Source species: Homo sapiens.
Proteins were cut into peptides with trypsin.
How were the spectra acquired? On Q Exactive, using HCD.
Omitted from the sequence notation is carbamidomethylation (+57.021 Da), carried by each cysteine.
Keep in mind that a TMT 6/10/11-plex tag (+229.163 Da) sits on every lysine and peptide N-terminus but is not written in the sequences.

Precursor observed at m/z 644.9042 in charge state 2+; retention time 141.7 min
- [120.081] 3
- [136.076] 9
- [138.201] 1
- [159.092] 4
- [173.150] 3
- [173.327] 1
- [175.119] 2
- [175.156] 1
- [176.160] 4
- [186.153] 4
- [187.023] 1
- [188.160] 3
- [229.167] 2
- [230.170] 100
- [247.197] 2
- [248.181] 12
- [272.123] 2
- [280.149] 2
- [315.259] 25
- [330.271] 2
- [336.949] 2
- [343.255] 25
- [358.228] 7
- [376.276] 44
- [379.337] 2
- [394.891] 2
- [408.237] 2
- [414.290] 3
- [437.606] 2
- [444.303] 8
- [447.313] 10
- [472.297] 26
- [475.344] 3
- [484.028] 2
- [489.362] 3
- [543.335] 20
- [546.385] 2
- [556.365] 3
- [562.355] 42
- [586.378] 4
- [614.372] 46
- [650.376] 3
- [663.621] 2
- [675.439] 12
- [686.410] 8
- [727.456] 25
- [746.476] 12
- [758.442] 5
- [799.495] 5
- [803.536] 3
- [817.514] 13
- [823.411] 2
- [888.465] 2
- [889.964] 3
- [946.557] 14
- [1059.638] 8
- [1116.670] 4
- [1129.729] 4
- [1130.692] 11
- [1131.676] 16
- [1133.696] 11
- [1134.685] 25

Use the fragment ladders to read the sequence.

The precursor is at m/z 644.9042, its charge is 2+, and its neutral mass is 1287.794 Da.

y ladder, read from the C-terminal end, beginning with water plus a proton (19.018):
y1 376.276: +357.258 = K(+229.16)
y2 562.355: +186.079 = W
y3 675.439: +113.084 = L/I
y4 746.476: +71.037 = A
y5 817.514: +71.038 = A
y6 946.557: +129.043 = E
What is left from the last y ion to MH+: 342.24 = L/I with the terminal +229.16

b ladder, starting at 1.007 for a proton, read from the N-terminus:
b1 343.255: +342.248 = L/I with the terminal +229.16
b2 472.297: +129.042 = E
b3 543.335: +71.038 = A
b4 614.372: +71.037 = A
b5 727.456: +113.084 = L/I
What remains between the final b ion and the whole peptide (MH+, less water)? 543.33 = a gap that fits K(+229.16) + W (order open)

The match is IEAAIWK (calculated mass 1287.796 Da). The mass differences alone cannot distinguish L from I.

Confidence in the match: confident
Fragment matches: y1 (376.276) | y2 (562.355) | y3 (675.439) | y4 (746.476) | y5 (817.514) | y6 (946.557) | b1 (343.255) | b2 (472.297) | b3 (543.335) | b4 (614.372) | b5 (727.456) | a1 (315.259) | a2 (444.303) | a4 (586.378) | internal EAA (272.123) | immonium W (159.092) | intact tag (230.170)